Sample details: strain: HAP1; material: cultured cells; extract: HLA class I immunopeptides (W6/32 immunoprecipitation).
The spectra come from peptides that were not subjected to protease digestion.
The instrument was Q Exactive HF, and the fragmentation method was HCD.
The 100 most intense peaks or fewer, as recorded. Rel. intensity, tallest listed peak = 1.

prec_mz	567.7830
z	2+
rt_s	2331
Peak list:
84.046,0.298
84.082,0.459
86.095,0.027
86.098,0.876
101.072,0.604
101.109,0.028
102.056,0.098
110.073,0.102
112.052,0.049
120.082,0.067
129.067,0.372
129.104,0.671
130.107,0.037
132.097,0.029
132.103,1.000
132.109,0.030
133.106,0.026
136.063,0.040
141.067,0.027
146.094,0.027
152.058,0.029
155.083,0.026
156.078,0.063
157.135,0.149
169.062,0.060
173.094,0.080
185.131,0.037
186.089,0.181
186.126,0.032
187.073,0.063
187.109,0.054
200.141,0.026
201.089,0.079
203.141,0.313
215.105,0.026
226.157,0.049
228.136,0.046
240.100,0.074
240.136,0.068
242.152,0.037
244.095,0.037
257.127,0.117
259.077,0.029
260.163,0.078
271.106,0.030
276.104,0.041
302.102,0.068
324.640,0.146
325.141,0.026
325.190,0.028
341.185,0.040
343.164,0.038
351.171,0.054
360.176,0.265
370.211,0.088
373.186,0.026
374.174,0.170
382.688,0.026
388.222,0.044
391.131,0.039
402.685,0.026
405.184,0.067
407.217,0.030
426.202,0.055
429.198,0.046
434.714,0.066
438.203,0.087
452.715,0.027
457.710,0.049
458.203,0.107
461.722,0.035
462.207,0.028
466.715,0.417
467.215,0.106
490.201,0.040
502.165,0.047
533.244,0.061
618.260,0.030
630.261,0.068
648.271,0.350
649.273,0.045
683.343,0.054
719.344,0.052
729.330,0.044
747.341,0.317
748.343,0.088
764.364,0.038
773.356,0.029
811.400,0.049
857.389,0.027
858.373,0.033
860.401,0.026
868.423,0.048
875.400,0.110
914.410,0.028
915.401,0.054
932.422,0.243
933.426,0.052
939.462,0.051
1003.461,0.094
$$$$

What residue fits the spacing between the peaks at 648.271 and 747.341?
Between the peaks lies a gap of 99.070, matching valine (V), for which the residue mass is 99.068.

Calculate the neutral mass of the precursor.
From (m/z − 1.00728) × 2 we get 1133.551 Da.

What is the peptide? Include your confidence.
KEM[Oxidation]QDVQGAL (confidence 99%)

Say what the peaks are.
y1 at 132.103, L/I immonium at 86.098, Q immonium at 101.072, K-NH3 immonium at 84.082, b8²⁺ at 466.715, GA internal at 129.067, b5 at 648.271, b6 at 747.341, y2 at 203.141, E-H2O immonium at 84.046, b8 at 932.422, QG internal at 186.089, b6²⁺ at 374.174, b5²⁺ at 324.640, QGA internal at 257.127, b7 at 875.400, b8-NH3²⁺ at 458.203, b8²⁺+i at 467.215, E immonium at 102.056, b9 at 1003.461, y4-H2O at 370.211, b6+i at 748.343, b7²⁺ at 438.203, y3 at 260.163, b2-H2O at 240.136, b5-H2O at 630.261, b3 at 405.184, b4 at 533.244, b8-NH3 at 915.401, b6-CH4SO at 683.343, DV-CO internal at 187.109, a6 at 719.344, b8+i at 933.426, b9-CH4SO at 939.462, b8-H2O²⁺ at 457.710, b7-CH4SO at 811.400, b8-CH4SO at 868.423, b7-H2O²⁺ at 429.198, VQ internal at 228.136, b5+i at 649.273, b6-H2O at 729.330, y4 at 388.222, M[Oxidation]Q internal at 276.104, M[Oxidation]QDV internal at 490.201, b3-CH4SO at 341.185, M[Oxidation]QD internal at 391.131, QDV internal at 343.164, y2-H2O at 185.131, QD internal at 244.095, y3-H2O at 242.152, b7-NH3 at 858.373, b8-H2O at 914.410, a1 at 101.109, b7-H2O at 857.389, DV internal at 215.105, b5²⁺+i at 325.141, VQ-CO internal at 200.141, y1+i at 133.106

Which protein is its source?
UDP-N-acetylglucosamine--peptide N-acetylglucosaminyltransferase 110 kDa subunit (OGT, O15294), residues 406 to 415.